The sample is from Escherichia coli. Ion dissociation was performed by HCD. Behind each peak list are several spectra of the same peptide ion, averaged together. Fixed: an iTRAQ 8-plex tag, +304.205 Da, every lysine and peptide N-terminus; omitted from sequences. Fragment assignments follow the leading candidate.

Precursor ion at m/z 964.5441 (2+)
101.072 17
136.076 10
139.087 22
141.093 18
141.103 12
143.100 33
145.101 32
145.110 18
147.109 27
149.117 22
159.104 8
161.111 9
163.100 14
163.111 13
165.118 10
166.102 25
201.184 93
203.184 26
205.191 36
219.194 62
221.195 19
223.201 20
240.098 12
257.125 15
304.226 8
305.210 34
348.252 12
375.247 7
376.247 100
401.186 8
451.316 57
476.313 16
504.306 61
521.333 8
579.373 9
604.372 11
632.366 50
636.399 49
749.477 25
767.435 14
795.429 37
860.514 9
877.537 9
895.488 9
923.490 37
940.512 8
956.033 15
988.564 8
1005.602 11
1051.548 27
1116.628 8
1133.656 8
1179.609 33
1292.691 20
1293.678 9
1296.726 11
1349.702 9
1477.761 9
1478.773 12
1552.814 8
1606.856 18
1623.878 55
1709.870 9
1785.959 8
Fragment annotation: 451.316: y1 +K, 579.373: y2 +Q, 636.399: y3 +G, 749.477: y4 +L, 877.537: y5 +Q, 1005.602: y6 +Q, 1133.656: y7 +Q, 1296.726: y8 +Y, 1552.814: y10 +QQ, 376.247: b1 +A, 504.306: b2 +Q, 632.366: b3 +Q, 795.429: b4 +Y, 923.490: b5 +Q, 1051.548: b6 +Q, 1179.609: b7 +Q, 1292.691: b8 +L, 1349.702: b9 +G, 1477.761: b10 +Q, 860.514: y5-NH3, 988.564: y6-NH3, 1116.628: y7-NH3, 348.252: a1, 476.313: a2, 604.372: a3, 767.435: a4, 895.488: a5, 956.033: precursor-NH3 2+, 257.125: int. QQ, 101.072: immonium Q, 136.076: immonium Y, 305.210: intact tag, 1293.678: b8 iso1, 1478.773: b10 iso1
Best hit: AQQYQQQLGQK
Posterior probability: 99%
Mods: only the fixed ones; Chemical formula: C70[13C]14H138N24[15N]2O25; Theoretical neutral mass: 1927.0737 Da; Explained intensity: 54%; Protein: Endolytic peptidoglycan transglycosylase RlpA (rlpA, P10100); Protein positions: 304-314; Organism: Escherichia coli; Residues the ladder does not order: none